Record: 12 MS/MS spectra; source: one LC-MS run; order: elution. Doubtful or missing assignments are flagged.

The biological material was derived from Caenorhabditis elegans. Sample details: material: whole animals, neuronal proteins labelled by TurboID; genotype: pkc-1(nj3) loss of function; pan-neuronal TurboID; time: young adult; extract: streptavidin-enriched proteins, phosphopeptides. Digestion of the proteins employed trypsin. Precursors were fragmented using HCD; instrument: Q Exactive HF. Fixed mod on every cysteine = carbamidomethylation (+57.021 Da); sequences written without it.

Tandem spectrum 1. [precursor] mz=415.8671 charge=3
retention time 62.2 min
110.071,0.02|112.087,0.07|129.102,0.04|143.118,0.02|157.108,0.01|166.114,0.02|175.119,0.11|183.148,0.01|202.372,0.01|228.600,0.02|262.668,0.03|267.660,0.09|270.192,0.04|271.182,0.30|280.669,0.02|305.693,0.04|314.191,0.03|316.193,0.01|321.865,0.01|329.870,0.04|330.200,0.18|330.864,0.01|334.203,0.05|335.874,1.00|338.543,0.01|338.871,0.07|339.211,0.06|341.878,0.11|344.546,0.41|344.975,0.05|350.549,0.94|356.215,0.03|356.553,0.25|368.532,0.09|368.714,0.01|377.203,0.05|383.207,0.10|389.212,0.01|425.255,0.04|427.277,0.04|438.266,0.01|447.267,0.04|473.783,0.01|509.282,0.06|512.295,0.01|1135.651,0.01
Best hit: RLS[+79.9663]TS[+79.9663]PIRR
Match confidence: 95%
Peaks accounted for: 112.087 Imm-R-NH3; 157.108 y1-H2O; 166.114 y2++; 175.119 y1; 262.668 y4-NH3++; 270.192 b2; 271.182 y4++; 305.693 y5-H3PO4++; 314.191 y2-NH3; 339.211 b3-H3PO4; 356.215 y6-H3PO4++; 383.207 parent-H3PO4+++; 427.277 y3-NH3

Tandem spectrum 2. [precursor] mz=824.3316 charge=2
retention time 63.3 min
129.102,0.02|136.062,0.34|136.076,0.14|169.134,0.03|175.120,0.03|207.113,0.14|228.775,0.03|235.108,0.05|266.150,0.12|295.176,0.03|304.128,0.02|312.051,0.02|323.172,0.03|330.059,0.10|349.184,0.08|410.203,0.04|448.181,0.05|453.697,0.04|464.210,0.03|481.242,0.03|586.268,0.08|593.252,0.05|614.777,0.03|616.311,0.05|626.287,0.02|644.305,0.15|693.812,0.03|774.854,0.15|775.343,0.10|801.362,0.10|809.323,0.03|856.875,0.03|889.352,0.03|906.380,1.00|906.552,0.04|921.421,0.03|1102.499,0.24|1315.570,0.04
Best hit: YASGS[+79.9663]PVPSEEDSSR
Match confidence: 98%
Peaks accounted for: 136.076 Imm-Y; 175.120 y1; 207.113 a2; 235.108 b2; 304.128 b3-H2O; 349.184 y3; 448.181 b5-H3PO4; 453.697 y8++; 464.210 y4; 586.268 y11-H3PO4++; 593.252 y5; 614.777 y12-H3PO4++; 644.305 b7-H3PO4; 693.812 y14-H3PO4++; 775.343 parent-H3PO4++; 809.323 y7; 889.352 y8-NH3; 906.380 y8; 1102.499 y10; 1315.570 y13-H3PO4

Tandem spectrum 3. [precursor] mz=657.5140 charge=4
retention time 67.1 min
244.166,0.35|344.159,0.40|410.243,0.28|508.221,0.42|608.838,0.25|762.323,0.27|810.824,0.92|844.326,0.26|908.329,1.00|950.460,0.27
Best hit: KM[+15.9949]EDSEDGVPTYCSNDM[+15.9949]KPS[+79.9663]PK
Match confidence: 60%
Peaks accounted for: 244.166 y2; 410.243 y4-H3PO4; 508.221 y4; 810.824 y13++; 908.329 b8

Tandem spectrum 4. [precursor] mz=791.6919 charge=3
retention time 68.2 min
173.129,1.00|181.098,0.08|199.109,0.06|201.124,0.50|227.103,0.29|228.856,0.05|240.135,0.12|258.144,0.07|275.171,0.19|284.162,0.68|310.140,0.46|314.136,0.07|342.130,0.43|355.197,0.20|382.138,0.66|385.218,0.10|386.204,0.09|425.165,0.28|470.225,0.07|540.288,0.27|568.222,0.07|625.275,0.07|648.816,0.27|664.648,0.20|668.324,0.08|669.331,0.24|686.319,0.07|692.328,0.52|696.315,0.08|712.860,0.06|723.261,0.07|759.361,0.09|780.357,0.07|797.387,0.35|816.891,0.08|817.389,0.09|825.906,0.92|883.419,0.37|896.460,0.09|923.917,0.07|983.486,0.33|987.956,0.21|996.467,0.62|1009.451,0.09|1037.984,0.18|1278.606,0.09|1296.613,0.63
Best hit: SLT[+79.9663]PEDPEKPTDSVQEHQQK
Match confidence: 99%
Peaks accounted for: 173.129 a2; 181.098 int. PT-H2O; 199.109 int. PT; 201.124 b2; 227.103 int. PE; 258.144 y2-NH3; 275.171 y2; 284.162 b3-H3PO4; 314.136 int. PTD; 342.130 int. PED; 355.197 int. PEK; 382.138 b3; 385.218 y3-H2O; 386.204 y3-NH3; 470.225 int. DPEK; 540.288 y4; 568.222 int. PEDPE; 625.275 b6-H3PO4; 648.816 y11++; 664.648 y17+++; 668.324 int. PEKPTD; 669.331 y5; 696.315 int. PEDPEK; 712.860 y12++; 723.261 b6; 780.357 y6-NH3; 797.387 y6; 817.389 y14-NH3++; 825.906 y14++; 883.419 y15++; 896.460 y7; 983.486 y8; 987.956 y17-NH3++; 996.467 y17++; 1037.984 y18-H3PO4++; 1278.606 y11-H2O; 1296.613 y11

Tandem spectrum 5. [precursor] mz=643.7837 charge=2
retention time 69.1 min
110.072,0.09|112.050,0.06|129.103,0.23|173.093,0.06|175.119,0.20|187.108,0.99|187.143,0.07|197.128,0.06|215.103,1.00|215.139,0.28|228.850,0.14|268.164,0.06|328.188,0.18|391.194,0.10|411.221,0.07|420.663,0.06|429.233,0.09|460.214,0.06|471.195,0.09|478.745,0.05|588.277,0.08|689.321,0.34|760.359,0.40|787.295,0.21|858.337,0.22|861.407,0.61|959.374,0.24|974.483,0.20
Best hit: DVLTATQS[+79.9663]SER
Match confidence: 90%
Lower-ranked matches: DVLTATQSS[+79.9663]ER, 5%
The peaks do not settle the modification site.
Peaks accounted for (top candidate): 173.093 int. TA; 175.119 y1; 187.108 a2; 187.143 int. LT-CO; 197.128 int. LT-H2O; 215.103 b2; 215.139 int. LT; 328.188 b3; 391.194 y3; 411.221 b4-H2O; 420.663 y7-H2O++; 429.233 b4; 460.214 y4-H3PO4; 471.195 y8-H2O++; 588.277 y5-H3PO4; 689.321 y6-H3PO4; 760.359 y7-H3PO4; 787.295 y6; 858.337 y7; 861.407 y8-H3PO4; 959.374 y8; 974.483 y9-H3PO4

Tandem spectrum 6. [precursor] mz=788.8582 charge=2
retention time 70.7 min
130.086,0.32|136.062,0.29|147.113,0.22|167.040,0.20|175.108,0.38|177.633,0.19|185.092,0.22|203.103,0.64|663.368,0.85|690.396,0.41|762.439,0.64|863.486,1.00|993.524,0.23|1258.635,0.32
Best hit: TTSS[+79.9663]QETVTSASGLK
Match confidence: 50%
Lower-ranked matches: TTS[+79.9663]SQETVTSASGLK, 30%; TT[+79.9663]SSQETVTSASGLK, 5%; T[+79.9663]TSSQETVTSASGLK, 5%
The peaks do not settle the modification site.
Peaks accounted for (top candidate): 130.086 y1-NH3; 147.113 y1; 175.108 a2; 185.092 b2-H2O; 203.103 b2; 663.368 y7; 762.439 y8; 863.486 y9

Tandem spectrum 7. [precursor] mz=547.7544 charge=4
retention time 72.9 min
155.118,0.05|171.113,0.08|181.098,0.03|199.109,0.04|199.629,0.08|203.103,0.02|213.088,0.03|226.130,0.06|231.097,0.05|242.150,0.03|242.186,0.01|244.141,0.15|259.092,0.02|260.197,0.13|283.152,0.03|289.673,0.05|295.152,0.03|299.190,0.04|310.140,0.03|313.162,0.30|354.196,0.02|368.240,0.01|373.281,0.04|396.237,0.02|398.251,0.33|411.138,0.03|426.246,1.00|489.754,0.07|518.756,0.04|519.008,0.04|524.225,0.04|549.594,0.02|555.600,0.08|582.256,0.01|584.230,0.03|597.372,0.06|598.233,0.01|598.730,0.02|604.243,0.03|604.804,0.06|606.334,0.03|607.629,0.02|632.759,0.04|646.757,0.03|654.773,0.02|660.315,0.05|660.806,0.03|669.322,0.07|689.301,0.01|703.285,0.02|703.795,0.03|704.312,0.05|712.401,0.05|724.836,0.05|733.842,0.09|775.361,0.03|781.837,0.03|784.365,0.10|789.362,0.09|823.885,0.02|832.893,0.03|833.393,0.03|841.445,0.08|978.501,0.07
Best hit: RS[+79.9663]SIPTEETEHEDSHLIK
Match confidence: 55%
Lower-ranked matches: RSS[+79.9663]IPTEETEHEDSHLIK, 40%
The peaks do not settle the modification site.
Peaks accounted for (top candidate): 171.113 int. PT-CO; 181.098 int. PT-H2O; 199.109 int. PT; 203.103 int. TE-CO; 213.088 int. TE-H2O; 226.130 b2-H3PO4; 231.097 int. TE; 242.186 y2-H2O; 259.092 int. EE; 260.197 y2; 299.190 y5++; 313.162 b3-H3PO4; 373.281 y3; 411.138 b3; 426.246 b4-H3PO4; 489.754 y8++; 524.225 b4; 555.600 y14+++; 597.372 y5; 604.243 b5-NH3; 604.804 y10++; 660.315 y11-H2O++; 660.806 y11-NH3++; 669.322 y11++; 704.312 b6-H2O; 712.401 y6; 724.836 y12-H2O++; 733.842 y12++; 775.361 y13-H2O++; 784.365 y13++; 823.885 y14-H2O++; 832.893 y14++; 833.393 y14++ M+1; 841.445 y7; 978.501 y8

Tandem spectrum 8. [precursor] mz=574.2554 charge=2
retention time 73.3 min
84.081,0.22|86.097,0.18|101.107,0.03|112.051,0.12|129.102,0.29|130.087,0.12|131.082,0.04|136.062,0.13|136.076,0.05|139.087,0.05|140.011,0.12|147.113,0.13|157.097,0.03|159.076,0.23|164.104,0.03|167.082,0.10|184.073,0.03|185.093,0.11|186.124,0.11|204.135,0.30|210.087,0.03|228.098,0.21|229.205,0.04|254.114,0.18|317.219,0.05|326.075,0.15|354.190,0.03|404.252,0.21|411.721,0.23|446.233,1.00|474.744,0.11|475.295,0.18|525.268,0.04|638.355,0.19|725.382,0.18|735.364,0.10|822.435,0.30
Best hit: TGS[+79.9663]PSYASLGK
Match confidence: 99%
Peaks accounted for: 84.081 Imm-K-NH3; 86.097 Imm-L/I; 101.107 Imm-K; 129.102 y1-H2O; 130.087 y1-NH3; 131.082 a2; 136.076 Imm-Y; 147.113 y1; 157.097 int. PS-CO; 159.076 b2; 167.082 int. PS-H2O; 185.093 int. PS; 186.124 y2-H2O; 204.135 y2; 228.098 b3-H3PO4; 317.219 y3; 326.075 b3; 354.190 y7-H2O++; 404.252 y4; 411.721 y8++; 446.233 y9-H3PO4++; 474.744 y10-H3PO4++; 475.295 y5; 525.268 parent-H3PO4++; 638.355 y6; 725.382 y7; 822.435 y8

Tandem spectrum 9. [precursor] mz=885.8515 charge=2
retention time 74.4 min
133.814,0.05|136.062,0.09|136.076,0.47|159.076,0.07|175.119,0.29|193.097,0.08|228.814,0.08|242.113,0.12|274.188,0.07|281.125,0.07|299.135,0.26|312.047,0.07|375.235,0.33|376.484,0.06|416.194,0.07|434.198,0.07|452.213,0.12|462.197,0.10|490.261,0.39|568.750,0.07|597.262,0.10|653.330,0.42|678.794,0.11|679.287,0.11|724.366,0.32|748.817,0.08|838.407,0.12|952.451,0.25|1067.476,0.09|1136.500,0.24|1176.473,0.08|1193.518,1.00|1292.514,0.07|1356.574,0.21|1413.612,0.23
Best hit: GTTGYGS[+79.9663]DNNAYDTVR
Match confidence: 99%
Peaks accounted for: 136.076 Imm-Y; 159.076 b2; 175.119 y1; 242.113 b3-H2O; 274.188 y2; 299.135 b4-H2O; 375.235 y3; 462.197 b5-H2O; 490.261 y4; 568.750 y10-H3PO4++; 597.262 y11-H3PO4++; 653.330 y5; 678.794 y12-H3PO4++; 724.366 y6; 838.407 y7; 952.451 y8; 1067.476 y9; 1136.500 y10-H3PO4; 1193.518 y11-H3PO4; 1356.574 y12-H3PO4; 1413.612 y13-H3PO4

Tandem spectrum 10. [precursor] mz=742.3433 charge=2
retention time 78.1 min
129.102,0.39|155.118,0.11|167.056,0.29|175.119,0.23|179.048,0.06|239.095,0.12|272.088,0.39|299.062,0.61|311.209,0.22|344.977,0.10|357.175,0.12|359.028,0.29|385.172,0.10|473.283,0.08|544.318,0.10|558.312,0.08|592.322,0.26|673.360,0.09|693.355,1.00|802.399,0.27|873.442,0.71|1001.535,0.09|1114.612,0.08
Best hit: SDS[+79.9663]LKAEEANALR
Match confidence: 95%
Peaks accounted for: 175.119 y1; 272.088 b3-H3PO4; 357.175 b7-H3PO4++; 385.172 b4-H3PO4; 473.283 y4; 544.318 y5; 592.322 y11-H3PO4++; 673.360 y6; 693.355 parent-H3PO4++; 802.399 y7; 873.442 y8; 1001.535 y9; 1114.612 y10

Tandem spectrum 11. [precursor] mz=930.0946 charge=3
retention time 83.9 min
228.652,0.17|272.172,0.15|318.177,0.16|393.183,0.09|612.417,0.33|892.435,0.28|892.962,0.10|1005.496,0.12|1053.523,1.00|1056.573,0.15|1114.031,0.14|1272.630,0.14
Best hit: VSNQSS[+79.9663]PPEPAVNESEEADEPVLKR
Match confidence: 35%
Lower-ranked matches: VS[+79.9663]NQSSPPEPAVNESEEADEPVLKR, 15%; VSNQS[+79.9663]SPPEPAVNESEEADEPVLKR, 10%
The peaks do not settle the modification site.
Peaks accounted for (top candidate): 612.417 y5; 1053.523 y19++; 1056.573 y9; 1272.630 y11

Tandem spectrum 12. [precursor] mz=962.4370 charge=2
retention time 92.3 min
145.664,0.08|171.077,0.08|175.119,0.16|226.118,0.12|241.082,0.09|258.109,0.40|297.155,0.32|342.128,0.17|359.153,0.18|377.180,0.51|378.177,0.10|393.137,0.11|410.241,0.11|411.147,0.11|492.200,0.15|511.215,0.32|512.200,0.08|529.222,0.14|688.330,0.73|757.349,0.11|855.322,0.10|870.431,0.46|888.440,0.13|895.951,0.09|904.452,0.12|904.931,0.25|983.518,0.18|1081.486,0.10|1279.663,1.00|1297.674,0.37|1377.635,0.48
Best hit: QETSTPQAILS[+79.9663]PVDSDR
Match confidence: 99%
Peaks accounted for: 175.119 y1; 226.118 int. PQ; 241.082 b2-NH3; 258.109 b2; 297.155 int. PQA; 342.128 b3-NH3; 359.153 b3; 377.180 y3; 410.241 int. PQAI; 492.200 y4; 529.222 b5-H2O; 688.330 y6; 757.349 y7-H3PO4; 855.322 y7; 870.431 y8-H3PO4; 983.518 y9-H3PO4; 1081.486 y9; 1279.663 y12-H3PO4; 1377.635 y12